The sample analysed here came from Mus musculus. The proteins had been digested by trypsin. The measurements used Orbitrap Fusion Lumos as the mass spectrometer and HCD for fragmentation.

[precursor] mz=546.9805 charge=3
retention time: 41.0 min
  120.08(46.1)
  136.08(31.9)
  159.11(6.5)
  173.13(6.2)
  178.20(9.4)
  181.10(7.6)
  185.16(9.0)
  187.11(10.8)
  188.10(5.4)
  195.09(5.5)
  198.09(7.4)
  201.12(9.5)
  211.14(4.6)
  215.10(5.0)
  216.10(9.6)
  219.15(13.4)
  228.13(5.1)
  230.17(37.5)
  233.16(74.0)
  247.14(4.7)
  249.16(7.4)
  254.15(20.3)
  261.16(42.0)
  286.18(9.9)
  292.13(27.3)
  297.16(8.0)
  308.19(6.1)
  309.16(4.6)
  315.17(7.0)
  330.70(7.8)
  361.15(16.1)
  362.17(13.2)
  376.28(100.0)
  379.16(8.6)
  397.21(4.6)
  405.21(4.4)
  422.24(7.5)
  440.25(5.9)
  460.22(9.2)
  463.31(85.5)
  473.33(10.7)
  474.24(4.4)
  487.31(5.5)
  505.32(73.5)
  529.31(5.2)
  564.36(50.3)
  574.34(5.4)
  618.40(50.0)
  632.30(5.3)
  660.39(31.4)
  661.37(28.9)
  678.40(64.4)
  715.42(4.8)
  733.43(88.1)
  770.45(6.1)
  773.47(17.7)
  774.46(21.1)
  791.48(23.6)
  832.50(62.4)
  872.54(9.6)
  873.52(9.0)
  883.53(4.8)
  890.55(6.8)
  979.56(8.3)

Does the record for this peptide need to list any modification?
Yes, the following: a TMT 6/10/11-plex tag on K13.

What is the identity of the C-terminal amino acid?
That is lysine (K).

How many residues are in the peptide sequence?
13 amino acid residues.

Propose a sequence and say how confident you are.
1. ASIYQSVVINTSK(+229.16): high, 99%

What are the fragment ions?
376.28 y1 | 463.31 y2 | 564.36 y3 | 678.40 y4 | 791.48 y5 | 890.55 y6 | 660.39 y4-H2O | 661.37 y4-NH3 | 330.70 y4-H2O++ | 773.47 y5-H2O | 774.46 y5-NH3 | 872.54 y6-H2O | 873.52 y6-NH3 | 254.15 b3-H2O | 632.30 b6-H2O | 286.18 internal SVV | 297.16 internal QSV-H2O | 315.17 internal QSV | 361.15 internal YQS-H2O | 379.16 internal YQS | 405.21 internal IYQ | 136.08 Y immonium | 230.17 cleaved tag